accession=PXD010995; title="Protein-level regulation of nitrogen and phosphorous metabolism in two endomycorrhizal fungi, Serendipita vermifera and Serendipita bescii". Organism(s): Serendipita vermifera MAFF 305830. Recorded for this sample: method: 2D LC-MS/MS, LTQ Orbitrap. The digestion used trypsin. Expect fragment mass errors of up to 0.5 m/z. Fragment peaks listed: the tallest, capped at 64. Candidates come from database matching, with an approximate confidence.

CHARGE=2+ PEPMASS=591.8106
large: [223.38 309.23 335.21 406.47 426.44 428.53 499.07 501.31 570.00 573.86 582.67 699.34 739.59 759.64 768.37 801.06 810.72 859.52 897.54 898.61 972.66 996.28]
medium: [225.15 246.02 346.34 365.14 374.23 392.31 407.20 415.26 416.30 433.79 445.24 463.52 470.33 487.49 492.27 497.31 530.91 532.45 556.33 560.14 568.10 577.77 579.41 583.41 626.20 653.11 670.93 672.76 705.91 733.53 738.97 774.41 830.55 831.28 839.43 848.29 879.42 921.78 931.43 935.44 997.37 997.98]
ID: VSVSAFWATSK
Estimated probability: 99%
PTMs: none
Theoretical neutral mass: 1181.6081 Da
Bond coverage: 6 of 10
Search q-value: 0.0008
Source protein: Survival protein SurE-like phosphatase/nucleotidase domain-containing protein (M408DRAFT_327613, A0A0C2XR08)
Location: 268-278
Taxon: Serendipita vermifera
Observed mass: 1181.607 Da
Labelled peaks:
y3: 335.21
y4: 406.47
b5-H2O: 426.44
y9(2+): 499.07
precursor-H2O(2+): 582.67
y6: 739.59
y7: 810.72
b8-H2O: 830.55
y8: 897.54
y8 13C: 898.61